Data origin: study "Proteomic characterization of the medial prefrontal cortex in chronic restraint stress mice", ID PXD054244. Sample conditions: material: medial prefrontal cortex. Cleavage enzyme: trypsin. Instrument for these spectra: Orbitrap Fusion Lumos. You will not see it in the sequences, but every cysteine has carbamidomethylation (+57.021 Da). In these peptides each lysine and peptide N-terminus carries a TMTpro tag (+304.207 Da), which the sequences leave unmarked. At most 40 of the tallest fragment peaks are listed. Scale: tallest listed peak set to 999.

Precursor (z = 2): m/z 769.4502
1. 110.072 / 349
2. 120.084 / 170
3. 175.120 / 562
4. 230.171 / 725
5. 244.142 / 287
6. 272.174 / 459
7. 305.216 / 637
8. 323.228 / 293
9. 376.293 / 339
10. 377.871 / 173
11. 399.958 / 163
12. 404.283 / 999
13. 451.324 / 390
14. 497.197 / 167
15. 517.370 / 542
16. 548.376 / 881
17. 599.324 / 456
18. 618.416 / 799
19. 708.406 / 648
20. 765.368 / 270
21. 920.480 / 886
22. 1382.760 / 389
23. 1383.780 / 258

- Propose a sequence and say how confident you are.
  * VLTPDCPK (0.99)

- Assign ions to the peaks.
  451.324 y1
548.376 y2
708.406 y3
920.480 y5
404.283 b1
517.370 b2
618.416 b3
376.293 a1
305.216 whole tag